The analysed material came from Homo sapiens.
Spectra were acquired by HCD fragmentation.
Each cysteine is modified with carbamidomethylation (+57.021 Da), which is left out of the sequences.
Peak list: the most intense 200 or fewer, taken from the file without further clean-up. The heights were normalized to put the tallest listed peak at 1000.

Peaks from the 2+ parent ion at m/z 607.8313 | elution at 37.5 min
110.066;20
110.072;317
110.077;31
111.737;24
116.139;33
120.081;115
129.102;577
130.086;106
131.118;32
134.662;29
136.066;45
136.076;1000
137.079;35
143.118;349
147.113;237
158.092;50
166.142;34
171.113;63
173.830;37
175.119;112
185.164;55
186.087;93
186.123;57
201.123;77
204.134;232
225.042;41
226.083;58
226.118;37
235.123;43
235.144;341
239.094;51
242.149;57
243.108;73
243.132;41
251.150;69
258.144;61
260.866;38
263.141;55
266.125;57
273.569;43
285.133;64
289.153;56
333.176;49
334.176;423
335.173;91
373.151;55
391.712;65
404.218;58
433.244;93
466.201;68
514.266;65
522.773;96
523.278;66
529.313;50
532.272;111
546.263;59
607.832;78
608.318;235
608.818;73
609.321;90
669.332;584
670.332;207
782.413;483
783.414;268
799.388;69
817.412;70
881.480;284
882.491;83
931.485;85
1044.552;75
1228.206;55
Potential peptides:
1. GIYVIHQAEGK [99%]
Monoisotopic mass: 1213.6455 Da | Error: +2.1 ppm | Share of listed intensity explained: 74% | From protein: Beta-1,4-galactosyltransferase 4 (B4GALT4, O60513) | Position in protein: 156-166 | Protein's organism: Homo sapiens | Observed mass: 1213.648 Da | Order taken from the database: G1-I2
Fragment annotation:
110.072,imm. H
129.102,y1-H2O
130.086,y1-NH3
136.076,imm. Y
137.079,imm. Y M+1
143.118,a2
147.113,y1
171.113,b2
186.123,y2-H2O
204.134,y2
235.144,internal YV-CO
251.150,internal IH
263.141,internal YV
266.125,internal HQ
333.176,y3
334.176,b3
335.173,y6^2
391.712,y7^2
404.218,y4
433.244,b4
466.201,internal HQAE
514.266,y5-H2O
522.773,y9^2
523.278,y9^2 M+1
532.272,y5
607.832,parent^2
669.332,y6
670.332,y6 M+1
782.413,y7
783.414,y7 M+1
881.480,y8
1044.552,y9